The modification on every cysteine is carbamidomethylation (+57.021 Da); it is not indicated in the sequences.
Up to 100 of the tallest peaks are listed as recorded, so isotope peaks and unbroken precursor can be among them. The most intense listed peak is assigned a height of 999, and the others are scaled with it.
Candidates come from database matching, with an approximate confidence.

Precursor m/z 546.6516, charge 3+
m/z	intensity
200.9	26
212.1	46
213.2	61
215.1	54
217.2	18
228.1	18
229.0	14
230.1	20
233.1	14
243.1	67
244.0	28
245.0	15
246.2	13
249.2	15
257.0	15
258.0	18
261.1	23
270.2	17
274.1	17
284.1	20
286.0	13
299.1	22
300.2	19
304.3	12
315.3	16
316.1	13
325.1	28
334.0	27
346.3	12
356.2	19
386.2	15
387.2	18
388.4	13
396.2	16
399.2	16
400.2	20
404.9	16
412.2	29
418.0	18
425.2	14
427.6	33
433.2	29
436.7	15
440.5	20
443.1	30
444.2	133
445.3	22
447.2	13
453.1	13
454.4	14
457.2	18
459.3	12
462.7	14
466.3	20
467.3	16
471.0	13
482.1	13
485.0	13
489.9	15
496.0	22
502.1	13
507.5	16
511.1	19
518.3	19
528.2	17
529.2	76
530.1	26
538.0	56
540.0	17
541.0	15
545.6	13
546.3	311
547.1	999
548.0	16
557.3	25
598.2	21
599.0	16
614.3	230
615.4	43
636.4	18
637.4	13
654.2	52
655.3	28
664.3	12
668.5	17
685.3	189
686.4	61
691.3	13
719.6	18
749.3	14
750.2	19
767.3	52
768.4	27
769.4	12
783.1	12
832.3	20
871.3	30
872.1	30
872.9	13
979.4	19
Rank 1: LEISPNLWAGIGLVR [very strong]
Elemental formula: C76H124N20O20; Error: +1.8 ppm; Cleavages seen: 11 of 14; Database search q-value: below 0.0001; From protein: Alkanesulfonate monooxygenase (ssuD, P40402); Taxon: Bacillus subtilis; Measured neutral mass: 1636.933 Da; Order taken from the database: L1-E2, P5-N6, V14-R15
Fragment assignments:
mz,ion
215.1,a_2
243.1,b_2
274.1,y_2
356.2,b_3
387.2,y_3
443.1,b_4
444.2,y_4
445.3,y_4+i
557.3,y_5
614.3,y_6
615.4,y_6+i
654.2,b_6
655.3,b_6+i
685.3,y_7
686.4,y_7+i
749.3,b_7-H2O
767.3,b_7
768.4,b_7+i
871.3,y_8

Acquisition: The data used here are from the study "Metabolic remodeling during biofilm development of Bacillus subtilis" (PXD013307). Sampled organism(s): Bacillus subtilis subsp. subtilis NCIB 3610 = ATCC 6051 = DSM 10. Sample conditions: strain: NCIB 3610; material: pellicle biofilm cells; time: 32 h. Proteins were subjected to digestion with trypsin. Frag. method: HCD. Fragment masses are of low resolution, good to about 0.5 m/z.